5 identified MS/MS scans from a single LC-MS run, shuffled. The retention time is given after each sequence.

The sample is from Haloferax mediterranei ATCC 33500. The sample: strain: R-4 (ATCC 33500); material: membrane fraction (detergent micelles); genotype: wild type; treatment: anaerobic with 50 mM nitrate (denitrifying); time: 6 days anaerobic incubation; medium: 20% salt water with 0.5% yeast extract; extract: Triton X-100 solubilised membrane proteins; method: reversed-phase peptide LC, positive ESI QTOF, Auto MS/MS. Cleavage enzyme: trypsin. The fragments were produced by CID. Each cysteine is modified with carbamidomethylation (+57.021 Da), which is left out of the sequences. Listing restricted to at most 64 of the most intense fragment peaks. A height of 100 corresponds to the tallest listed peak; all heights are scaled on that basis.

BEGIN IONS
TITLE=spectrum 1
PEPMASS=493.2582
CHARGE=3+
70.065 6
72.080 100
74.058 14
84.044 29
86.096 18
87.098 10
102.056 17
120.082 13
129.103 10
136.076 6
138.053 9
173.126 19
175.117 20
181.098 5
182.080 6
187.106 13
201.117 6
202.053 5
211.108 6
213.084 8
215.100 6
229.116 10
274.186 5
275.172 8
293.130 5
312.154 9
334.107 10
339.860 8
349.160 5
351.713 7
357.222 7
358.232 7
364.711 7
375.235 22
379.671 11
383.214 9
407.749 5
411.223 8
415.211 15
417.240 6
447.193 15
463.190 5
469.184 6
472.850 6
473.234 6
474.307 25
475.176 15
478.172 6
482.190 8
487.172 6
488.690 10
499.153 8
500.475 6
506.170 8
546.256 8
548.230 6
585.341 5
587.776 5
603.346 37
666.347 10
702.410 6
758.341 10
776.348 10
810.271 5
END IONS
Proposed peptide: AM[+15.9949]DLVETVEVTVR
Conf.: 99%
Peaks accounted for: 175.117: y1 +R, 274.186: y2 +V, 375.235: y3 +T, 474.307: y4 +V, 603.346: y5 +E, 702.410: y6 +V, 351.713: y6++, 334.107: b3 +AM[+15.9949]D, 447.193: b4 +L, 546.256: b5 +V, 776.348: b7 +ET, 357.222: y3-H2O, 585.341: y5-H2O, 758.341: b7-H2O, 72.080: immonium V, 84.044: immonium E-H2O, 86.096: immonium L/I, 102.056: immonium E
Eluted at 71.7 min

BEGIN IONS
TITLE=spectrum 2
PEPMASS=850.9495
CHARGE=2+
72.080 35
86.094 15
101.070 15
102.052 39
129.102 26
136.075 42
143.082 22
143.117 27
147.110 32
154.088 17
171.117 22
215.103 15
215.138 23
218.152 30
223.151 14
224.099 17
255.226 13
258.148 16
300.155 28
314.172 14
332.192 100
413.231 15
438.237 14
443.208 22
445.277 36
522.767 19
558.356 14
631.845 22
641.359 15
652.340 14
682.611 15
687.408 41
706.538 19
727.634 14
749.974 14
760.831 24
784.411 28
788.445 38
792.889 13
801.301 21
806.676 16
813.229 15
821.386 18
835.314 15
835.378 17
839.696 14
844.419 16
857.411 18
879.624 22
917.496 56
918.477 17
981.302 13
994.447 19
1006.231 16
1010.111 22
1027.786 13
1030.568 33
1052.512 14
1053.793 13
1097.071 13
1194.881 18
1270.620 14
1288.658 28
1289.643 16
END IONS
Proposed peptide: VAELEELETELLNAK
Conf.: 99%
Peaks accounted for: 147.110: y1 +K, 218.152: y2 +A, 332.192: y3 +N, 445.277: y4 +L, 558.356: y5 +L, 687.408: y6 +E, 788.445: y7 +T, 917.496: y8 +E, 1030.568: y9 +L, 1288.658: y11 +EE, 300.155: b3 +VAE, 413.231: b4 +L, 784.411: b7 +EEL, 129.102: y1-H2O, 792.889: y14-NH3++, 143.117: a2, 314.172: internal AEL, 72.080: immonium V, 86.094: immonium L/I
Eluted at 99.2 min

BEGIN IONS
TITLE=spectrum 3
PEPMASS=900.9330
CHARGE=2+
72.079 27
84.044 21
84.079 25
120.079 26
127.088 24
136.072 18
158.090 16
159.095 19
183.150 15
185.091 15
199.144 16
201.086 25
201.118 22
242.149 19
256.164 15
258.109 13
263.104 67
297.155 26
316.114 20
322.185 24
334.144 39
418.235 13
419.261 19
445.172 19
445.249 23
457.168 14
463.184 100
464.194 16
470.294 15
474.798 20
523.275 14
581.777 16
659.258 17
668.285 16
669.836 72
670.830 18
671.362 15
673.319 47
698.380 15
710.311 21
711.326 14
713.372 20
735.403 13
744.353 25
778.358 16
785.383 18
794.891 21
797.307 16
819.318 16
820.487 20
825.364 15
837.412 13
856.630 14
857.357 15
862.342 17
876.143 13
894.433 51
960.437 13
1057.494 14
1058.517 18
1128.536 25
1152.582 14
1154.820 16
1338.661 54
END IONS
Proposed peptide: FDAEPIAYALGESDFR
Conf.: 99%
Peaks accounted for: 322.185: y2 +FR, 710.311: y6, 894.433: y8 +AL, 1057.494: y9 +Y, 1128.536: y10 +A, 1338.661: y12 +PI, 669.836: y12++, 263.104: b2 +FD, 334.144: b3 +A, 463.184: b4 +E, 673.319: b6 +PI, 744.353: b7 +A, 158.090: y1-NH3, 445.172: b4-H2O, 960.437: b9-H2O, 201.086: internal AE, 242.149: internal ALG, 316.114: internal DAE, 84.044: immonium E-H2O, 120.079: immonium F
Eluted at 89.4 min

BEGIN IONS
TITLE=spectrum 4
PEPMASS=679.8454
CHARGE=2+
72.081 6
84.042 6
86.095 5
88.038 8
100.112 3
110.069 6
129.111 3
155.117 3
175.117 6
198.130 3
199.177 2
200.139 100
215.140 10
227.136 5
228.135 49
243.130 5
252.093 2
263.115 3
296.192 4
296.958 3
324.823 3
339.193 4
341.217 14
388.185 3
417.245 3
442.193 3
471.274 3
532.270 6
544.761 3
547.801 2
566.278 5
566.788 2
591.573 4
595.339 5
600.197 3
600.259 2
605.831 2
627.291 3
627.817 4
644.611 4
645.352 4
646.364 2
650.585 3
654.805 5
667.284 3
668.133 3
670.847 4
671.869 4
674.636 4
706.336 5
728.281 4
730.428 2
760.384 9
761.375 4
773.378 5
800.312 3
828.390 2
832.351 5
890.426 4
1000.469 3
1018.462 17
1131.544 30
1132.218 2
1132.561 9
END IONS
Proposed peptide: NIIEEDLDIER
Conf.: 99%
Peaks accounted for: 175.117: y1 +R, 417.245: y3 +IE, 532.270: y4 +D, 645.352: y5 +L, 760.384: y6 +D, 1018.462: y8 +EE, 1131.544: y9 +I, 566.278: y9++, 228.135: b2 +NI, 341.217: b3 +I, 200.139: a2, 86.095: immonium L/I, 88.038: immonium D, 129.111: immonium R
Eluted at 65.7 min

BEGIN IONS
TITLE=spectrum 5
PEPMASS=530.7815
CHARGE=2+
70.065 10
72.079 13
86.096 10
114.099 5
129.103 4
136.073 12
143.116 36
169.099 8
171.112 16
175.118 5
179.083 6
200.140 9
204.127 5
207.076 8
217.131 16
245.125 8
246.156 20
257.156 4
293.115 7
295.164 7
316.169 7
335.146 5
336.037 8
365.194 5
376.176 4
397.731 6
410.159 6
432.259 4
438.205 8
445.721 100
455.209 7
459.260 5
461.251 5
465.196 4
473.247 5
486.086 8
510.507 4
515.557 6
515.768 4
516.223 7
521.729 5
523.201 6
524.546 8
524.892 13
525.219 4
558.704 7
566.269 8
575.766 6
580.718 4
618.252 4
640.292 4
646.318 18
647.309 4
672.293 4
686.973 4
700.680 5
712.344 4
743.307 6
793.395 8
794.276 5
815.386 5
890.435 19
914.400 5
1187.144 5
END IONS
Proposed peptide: GIPFADVDAR
Conf.: 90%
Peaks accounted for: 175.118: y1 +R, 246.156: y2 +A, 646.318: y6, 793.395: y7 +F, 890.435: y8 +P, 445.721: y8++, 171.112: b2 +GI, 815.386: b8, 143.116: a2, 70.065: immonium P, 72.079: immonium V, 86.096: immonium L/I
Eluted at 57.3 min